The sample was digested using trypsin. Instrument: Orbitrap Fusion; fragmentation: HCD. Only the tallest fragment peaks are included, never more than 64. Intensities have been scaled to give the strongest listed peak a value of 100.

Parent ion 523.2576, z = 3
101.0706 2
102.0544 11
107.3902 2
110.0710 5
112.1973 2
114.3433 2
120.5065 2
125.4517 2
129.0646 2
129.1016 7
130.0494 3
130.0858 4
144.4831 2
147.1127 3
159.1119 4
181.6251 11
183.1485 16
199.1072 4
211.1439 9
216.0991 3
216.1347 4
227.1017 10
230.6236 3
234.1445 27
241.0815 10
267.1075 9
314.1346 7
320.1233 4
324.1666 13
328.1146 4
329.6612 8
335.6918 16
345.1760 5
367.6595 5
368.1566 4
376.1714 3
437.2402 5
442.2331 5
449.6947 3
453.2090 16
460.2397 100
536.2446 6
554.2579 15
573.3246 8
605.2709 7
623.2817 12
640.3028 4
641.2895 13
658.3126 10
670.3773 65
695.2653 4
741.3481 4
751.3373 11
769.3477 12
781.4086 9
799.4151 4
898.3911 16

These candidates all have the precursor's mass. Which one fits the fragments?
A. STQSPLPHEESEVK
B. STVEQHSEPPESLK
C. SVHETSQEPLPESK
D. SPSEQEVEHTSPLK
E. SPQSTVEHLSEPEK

Answer C: SVHETSQEPLPESK.

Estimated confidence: 99%
Fragment matches: {"101.07": "Q immonium", "102.05": "E immonium", "110.07": "H immonium", "129.10": "y1-H2O", "130.09": "y1-NH3", "147.11": "y1", "159.11": "a2", "183.15": "int(PL-CO)", "199.11": "int(EP-CO)", "211.14": "int(PL)", "216.10": "int(SQ)", "216.13": "y2-H2O", "227.10": "int(EP)", "230.62": "y4++", "234.14": "y2", "267.11": "int(HE)", "314.13": "int(PES)", "324.17": "b3", "335.69": "y6++", "345.18": "y3-H2O", "368.16": "int(HET)", "376.17": "b7-H2O++", "437.24": "int(EPLP)", "442.23": "y4-H2O", "449.69": "b8++", "453.21": "b4", "460.24": "y4", "536.24": "b5-H2O", "554.26": "b5", "573.32": "y5", "623.28": "b6-H2O", "641.29": "b6", "670.38": "y6", "741.35": "a7", "751.34": "b7-H2O", "769.35": "b7", "781.41": "y7-H2O", "799.42": "y7", "898.39": "b8"}